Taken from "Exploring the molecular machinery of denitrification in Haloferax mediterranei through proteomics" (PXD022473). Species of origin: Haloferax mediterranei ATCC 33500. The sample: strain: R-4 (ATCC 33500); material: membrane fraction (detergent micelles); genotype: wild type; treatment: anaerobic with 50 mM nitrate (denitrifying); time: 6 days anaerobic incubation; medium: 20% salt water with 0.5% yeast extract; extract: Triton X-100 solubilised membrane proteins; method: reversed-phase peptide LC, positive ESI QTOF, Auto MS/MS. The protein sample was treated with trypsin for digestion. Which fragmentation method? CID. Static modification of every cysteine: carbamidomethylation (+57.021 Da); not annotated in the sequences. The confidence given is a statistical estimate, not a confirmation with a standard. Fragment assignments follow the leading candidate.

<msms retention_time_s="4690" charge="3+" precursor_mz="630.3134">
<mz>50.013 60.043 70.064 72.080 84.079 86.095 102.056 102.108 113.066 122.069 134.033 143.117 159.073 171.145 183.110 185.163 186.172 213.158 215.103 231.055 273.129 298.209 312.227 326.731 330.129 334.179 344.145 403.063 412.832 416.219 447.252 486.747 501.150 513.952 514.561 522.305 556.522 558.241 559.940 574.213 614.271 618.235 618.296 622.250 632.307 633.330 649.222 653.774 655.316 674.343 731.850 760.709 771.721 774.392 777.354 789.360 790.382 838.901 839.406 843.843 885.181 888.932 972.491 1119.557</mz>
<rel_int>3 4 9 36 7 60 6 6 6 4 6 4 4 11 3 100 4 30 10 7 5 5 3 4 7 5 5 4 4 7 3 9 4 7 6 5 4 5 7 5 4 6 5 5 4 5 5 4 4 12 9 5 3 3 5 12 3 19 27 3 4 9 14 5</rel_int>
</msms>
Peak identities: 522.305 (y4+), 774.392 (y6+), 972.491 (y8+), 486.747 (y8++), 1119.557 (y9+), 674.343 (y11++), 731.850 (y12++), 789.360 (y13++), 838.901 (y14++), 213.158 (b2+), 312.227 (b3+), 185.163 (a2+), 215.103 (VD internal), 330.129 (VDD internal), 344.145 (DDL internal), 70.064 (imm P), 72.080 (imm V), 86.095 (imm L/I), 839.406 (y14++ M+1)
Best hit: IVVDDLDFPTDHYAIR, good, 90%
Modifications: none
Precursor error: -9.7 ppm
Share of listed intensity explained: 63%
Bond coverage: 8 of 15
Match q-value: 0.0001
Source protein: Kynureninase (kynU, I3R7I8)
Species: Haloferax mediterranei